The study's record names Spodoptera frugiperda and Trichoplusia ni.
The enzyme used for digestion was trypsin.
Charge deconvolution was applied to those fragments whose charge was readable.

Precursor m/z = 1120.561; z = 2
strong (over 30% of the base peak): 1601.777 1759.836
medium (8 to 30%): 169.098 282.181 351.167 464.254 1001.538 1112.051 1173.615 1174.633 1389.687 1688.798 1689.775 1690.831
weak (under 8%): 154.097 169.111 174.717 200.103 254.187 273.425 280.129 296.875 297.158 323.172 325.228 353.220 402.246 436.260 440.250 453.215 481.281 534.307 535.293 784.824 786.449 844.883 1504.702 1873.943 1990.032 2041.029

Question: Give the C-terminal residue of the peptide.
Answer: Arginine (R).

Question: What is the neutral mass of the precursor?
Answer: Neutral mass = 2 × (m/z − 1.00728) = 2239.107 Da.

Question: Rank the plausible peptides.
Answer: QAPAIASPDTDTASQAAEILNR
ID confidence: 0.99
Also possible: none found

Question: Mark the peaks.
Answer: 169.098 is int(AP); 200.103 is b2; 280.129 is b3-NH3; 282.181 is int(PAI); 297.158 is b3; 351.167 is b4-NH3; 353.220 is int(APAI); 402.246 is y3; 440.250 is int(PAIAS); 464.254 is b5-NH3; 481.281 is b5; 534.307 is b6-H2O; 535.293 is b6-NH3; 786.449 is y7; 1001.538 is y9; 1112.051 is parent-NH3++; 1173.615 is y11; 1389.687 is y13; 1504.702 is y14; 1601.777 is y15; 1688.798 is y16; 1759.836 is y17; 2041.029 is y20

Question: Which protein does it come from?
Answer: RING-type E3 ubiquitin transferase (LOC113504533, A0A7E5WPM6, Trichoplusia ni), residues 386 to 407.

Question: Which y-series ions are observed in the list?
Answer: y3, y7, y9, y11, y13, y14, y15, y16, y17 and y20.

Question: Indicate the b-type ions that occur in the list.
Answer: b2, b3 and b5.